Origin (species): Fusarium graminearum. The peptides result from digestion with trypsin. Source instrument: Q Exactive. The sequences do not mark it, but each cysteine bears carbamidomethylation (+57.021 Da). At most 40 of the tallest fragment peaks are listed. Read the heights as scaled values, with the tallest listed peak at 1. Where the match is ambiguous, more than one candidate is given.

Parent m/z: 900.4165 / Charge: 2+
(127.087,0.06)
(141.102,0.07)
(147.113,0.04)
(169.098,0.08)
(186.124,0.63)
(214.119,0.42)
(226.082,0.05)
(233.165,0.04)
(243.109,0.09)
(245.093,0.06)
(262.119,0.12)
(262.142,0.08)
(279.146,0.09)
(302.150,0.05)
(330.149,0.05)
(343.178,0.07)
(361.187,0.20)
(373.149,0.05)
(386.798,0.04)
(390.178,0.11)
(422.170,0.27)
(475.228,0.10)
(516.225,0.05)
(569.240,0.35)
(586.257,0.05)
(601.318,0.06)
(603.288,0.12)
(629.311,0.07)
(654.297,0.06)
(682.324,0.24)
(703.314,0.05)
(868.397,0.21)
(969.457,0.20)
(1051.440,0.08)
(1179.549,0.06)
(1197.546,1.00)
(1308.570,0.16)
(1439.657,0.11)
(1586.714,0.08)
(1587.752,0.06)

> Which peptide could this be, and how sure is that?
NVFNQPMTWLFCDK
Certainty: 99%

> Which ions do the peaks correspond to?
147.11: y1, 262.14: y2, 422.17: y3, 569.24: y4, 682.32: y5, 868.40: y6, 969.46: y7, 1197.55: y9, 1439.66: y11, 1586.71: y12, 214.12: b2, 361.19: b3, 475.23: b4, 603.29: b5, 1308.57: y10-NH3, 654.30: y10-H2O²⁺, 343.18: b3-H2O, 586.26: b5-NH3, 186.12: a2, 243.11: int NQ, 262.12: int FN, 330.15: int PMT, 390.18: int FNQ, 516.23: int PMTW, 629.31: int PMTWL

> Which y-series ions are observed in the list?
y1, y2, y3, y4, y5, y6, y7, y9, y11 and y12.

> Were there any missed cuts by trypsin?
No missed cleavages.

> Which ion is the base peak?
The peak at m/z 1197.546 belongs to y9, i.e. the last 9 residues (PMTWLFCDK), charge 1+.

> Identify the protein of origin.
Uncharacterized protein (FUG_LOCUS55402, A0A4E9D351, Gibberella zeae), residues 57 to 70.